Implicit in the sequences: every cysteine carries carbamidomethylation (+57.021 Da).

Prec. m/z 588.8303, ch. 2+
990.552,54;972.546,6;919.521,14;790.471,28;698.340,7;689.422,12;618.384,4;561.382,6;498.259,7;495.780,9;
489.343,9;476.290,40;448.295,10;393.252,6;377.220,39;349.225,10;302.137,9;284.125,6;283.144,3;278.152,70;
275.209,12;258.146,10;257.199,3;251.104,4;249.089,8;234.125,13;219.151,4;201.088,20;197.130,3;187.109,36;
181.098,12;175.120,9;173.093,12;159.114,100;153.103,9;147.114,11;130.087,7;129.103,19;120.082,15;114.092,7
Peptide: SVAETAQ(+0.98)TIKK
Probability: 99%
Close rivals: none
Modifications: deamidation on Q7
Chemical formula: C50H89N13O19
Calculated monoisotopic mass: 1175.6398 Da
Error: +5.3 ppm
Intensity explained: 58%
Bonds covered: 8 of 10
From protein: Synapse-associated protein 1 (SYAP1, Q96A49)
Location: 75-85
Taxon: Homo sapiens
Measured neutral mass: 1175.646 Da
Residues the ladder does not order: S1-V2, T8-I9
Ion assignments:
990.552,54 = y9;972.546,6 = y9-H2O;919.521,14 = y8;790.471,28 = y7;698.340,7 = none;689.422,12 = y6;618.384,4 = y5;561.382,6 = none;498.259,7 = none;495.780,9 = y9++;
489.343,9 = y4;476.290,40 = none;448.295,10 = none;393.252,6 = none;377.220,39 = none;349.225,10 = none;302.137,9 = AET internal;284.125,6 = AET-H2O internal;283.144,3 = none;278.152,70 = none;
275.209,12 = y2;258.146,10 = b3;257.199,3 = y2-H2O;251.104,4 = none;249.089,8 = none;234.125,13 = none;219.151,4 = none;201.088,20 = AE internal;197.130,3 = none;187.109,36 = b2;
181.098,12 = none;175.120,9 = none;173.093,12 = TA internal;159.114,100 = a2;153.103,9 = none;147.114,11 = y1;130.087,7 = y1-NH3;129.103,19 = y1-H2O;120.082,15 = none;114.092,7 = none

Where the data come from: The sample is from Homo sapiens. Precursor fragmentation: HCD.